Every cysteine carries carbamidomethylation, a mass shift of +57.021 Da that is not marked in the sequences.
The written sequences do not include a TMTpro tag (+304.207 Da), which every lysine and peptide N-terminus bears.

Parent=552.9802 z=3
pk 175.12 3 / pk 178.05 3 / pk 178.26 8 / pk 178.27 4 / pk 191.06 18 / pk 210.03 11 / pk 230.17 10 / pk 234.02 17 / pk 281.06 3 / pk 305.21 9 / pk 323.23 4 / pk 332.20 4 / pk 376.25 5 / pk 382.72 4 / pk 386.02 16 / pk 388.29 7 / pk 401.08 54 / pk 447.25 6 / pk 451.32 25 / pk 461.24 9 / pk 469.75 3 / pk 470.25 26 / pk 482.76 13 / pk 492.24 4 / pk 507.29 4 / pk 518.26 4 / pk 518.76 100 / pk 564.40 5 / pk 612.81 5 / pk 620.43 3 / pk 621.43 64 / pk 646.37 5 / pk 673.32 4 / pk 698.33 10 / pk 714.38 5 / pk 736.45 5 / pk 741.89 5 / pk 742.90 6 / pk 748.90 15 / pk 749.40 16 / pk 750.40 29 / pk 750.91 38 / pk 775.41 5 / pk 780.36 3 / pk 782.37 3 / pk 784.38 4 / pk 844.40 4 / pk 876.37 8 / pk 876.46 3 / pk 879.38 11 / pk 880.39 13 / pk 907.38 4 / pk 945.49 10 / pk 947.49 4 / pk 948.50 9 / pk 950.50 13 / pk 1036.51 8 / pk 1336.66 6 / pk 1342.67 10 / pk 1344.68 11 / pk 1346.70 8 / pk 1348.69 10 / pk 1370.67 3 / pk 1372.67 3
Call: AMREEN[Deamidated]GLK, probability 99%
Modified residues: deamidation on N6 | Molecular formula: C58[13C]14H123N15[15N]4O22S | Monoisotopic mass: 1655.9162 Da | Error: +1.6 ppm | Explained intensity: 34% | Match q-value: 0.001 | Order not shown by the fragments: none
Ions assigned:
pk 175.12 3 ? / pk 178.05 3 ? / pk 178.26 8 ? / pk 178.27 4 ? / pk 191.06 18 ? / pk 210.03 11 ? / pk 230.17 10 ? / pk 234.02 17 ? / pk 281.06 3 ? / pk 305.21 9 intact tag / pk 323.23 4 ? / pk 332.20 4 b3^2 / pk 376.25 5 b1 / pk 382.72 4 ? / pk 386.02 16 ? / pk 388.29 7 ? / pk 401.08 54 ? / pk 447.25 6 ? / pk 451.32 25 y1 / pk 461.24 9 b5^2 / pk 469.75 3 ? / pk 470.25 26 ? / pk 482.76 13 ? / pk 492.24 4 ? / pk 507.29 4 b2 / pk 518.26 4 ? / pk 518.76 100 b6^2 / pk 564.40 5 y2 / pk 612.81 5 ? / pk 620.43 3 ? / pk 621.43 64 y3 / pk 646.37 5 b3-NH3 / pk 673.32 4 ? / pk 698.33 10 ? / pk 714.38 5 ? / pk 736.45 5 y4 / pk 741.89 5 ? / pk 742.90 6 ? / pk 748.90 15 ? / pk 749.40 16 ? / pk 750.40 29 ? / pk 750.91 38 ? / pk 775.41 5 b4-NH3 / pk 780.36 3 ? / pk 782.37 3 ? / pk 784.38 4 ? / pk 844.40 4 ? / pk 876.37 8 ? / pk 876.46 3 ? / pk 879.38 11 ? / pk 880.39 13 ? / pk 907.38 4 ? / pk 945.49 10 ? / pk 947.49 4 ? / pk 948.50 9 ? / pk 950.50 13 ? / pk 1036.51 8 b6 / pk 1336.66 6 ? / pk 1342.67 10 ? / pk 1344.68 11 ? / pk 1346.70 8 ? / pk 1348.69 10 ? / pk 1370.67 3 ? / pk 1372.67 3 ?

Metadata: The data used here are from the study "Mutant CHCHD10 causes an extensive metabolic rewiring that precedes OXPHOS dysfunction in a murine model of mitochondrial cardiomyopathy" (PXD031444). The sample material stems from Mus musculus. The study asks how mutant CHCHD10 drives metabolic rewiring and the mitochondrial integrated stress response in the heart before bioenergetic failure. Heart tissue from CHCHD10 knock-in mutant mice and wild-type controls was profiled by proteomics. Recorded for this sample: material: heart. For digestion, trypsin was used. Spectra from Orbitrap Fusion Lumos, fragmentation method HCD.